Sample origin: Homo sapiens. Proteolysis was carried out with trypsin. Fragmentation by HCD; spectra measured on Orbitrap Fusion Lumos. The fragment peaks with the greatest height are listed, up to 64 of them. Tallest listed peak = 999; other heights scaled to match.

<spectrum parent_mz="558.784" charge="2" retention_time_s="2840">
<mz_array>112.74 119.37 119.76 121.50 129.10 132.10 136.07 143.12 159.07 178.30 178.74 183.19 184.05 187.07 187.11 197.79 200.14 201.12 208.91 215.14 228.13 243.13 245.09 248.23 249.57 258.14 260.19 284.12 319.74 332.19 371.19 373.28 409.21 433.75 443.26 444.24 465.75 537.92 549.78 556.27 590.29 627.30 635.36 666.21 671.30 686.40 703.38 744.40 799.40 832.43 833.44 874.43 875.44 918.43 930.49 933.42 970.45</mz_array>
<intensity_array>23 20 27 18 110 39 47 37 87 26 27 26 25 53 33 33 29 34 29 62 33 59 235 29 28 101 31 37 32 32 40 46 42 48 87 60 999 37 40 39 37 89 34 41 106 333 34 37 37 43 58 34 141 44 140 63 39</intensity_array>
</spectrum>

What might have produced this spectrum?
GEPM[+15.9949]PSELKL, secure, 99%

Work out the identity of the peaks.
465.75,y8++
686.40,y6
245.09,int PM[+15.9949]
930.49,y8
671.30,int PM[+15.9949]PSEL
159.07,a2
833.44,y7
187.07,b2
433.75,y8-CH4SO++
373.28,y3
549.78,prec-H2O++
132.10,y1
284.12,b3
260.19,y2
Likely also present: LEQGQAIDDLM[+15.9949]PAQK (3+, m/z 558.28): b2 243.13, y4 443.26, b5 556.27, y5 590.29, b6 627.30, y6 703.38, y8 933.42